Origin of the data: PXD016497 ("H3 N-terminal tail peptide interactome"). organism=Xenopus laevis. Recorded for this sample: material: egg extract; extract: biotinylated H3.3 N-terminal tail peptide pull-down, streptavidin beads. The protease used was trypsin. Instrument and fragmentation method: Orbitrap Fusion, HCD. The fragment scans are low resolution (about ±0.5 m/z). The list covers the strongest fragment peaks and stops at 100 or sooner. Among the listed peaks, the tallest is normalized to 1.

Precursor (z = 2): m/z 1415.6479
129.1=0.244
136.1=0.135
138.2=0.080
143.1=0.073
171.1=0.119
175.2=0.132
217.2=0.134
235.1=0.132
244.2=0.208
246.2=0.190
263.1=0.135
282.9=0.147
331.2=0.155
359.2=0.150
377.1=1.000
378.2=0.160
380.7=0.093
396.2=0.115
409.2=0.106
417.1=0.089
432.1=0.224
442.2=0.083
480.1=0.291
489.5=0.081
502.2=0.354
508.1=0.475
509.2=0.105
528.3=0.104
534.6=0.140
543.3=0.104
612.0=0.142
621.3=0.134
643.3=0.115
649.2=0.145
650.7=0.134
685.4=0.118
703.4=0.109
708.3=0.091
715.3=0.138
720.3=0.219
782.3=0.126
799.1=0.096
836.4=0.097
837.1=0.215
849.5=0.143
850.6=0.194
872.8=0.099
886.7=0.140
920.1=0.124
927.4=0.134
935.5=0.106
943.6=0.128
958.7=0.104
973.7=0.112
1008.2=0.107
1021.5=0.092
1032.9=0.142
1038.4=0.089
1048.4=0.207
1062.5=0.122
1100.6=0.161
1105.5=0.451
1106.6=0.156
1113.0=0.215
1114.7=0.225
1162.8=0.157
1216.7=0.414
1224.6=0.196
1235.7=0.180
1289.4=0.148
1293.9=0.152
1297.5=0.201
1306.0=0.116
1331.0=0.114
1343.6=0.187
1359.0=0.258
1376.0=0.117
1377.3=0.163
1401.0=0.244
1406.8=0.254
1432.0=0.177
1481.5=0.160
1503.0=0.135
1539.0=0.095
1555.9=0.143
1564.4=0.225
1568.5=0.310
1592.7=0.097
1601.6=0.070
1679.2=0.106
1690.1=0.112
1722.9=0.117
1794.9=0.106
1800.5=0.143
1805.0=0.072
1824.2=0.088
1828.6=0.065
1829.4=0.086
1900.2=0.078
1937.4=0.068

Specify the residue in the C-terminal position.
R (arginine).

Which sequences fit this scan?
1. YVNMIPFDQMTFEDLHEAFPETR, 99%

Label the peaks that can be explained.
175.2 → y1+ +R
502.2 → y4+ +PET
649.2 → y5+ +F
720.3 → y6+ +A
849.5 → y7+ +E
1343.6 → y11+
1105.5 → y18++
263.1 → b2+ +YV
377.1 → b3+ +N
508.1 → b4+ +M
621.3 → b5+ +I
359.2 → b3-H2O+
235.1 → a2+
1406.8 → p-H2O++
378.2 → b3+ isotope
509.2 → b4+ isotope

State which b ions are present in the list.
b2, b3, b4 and b5.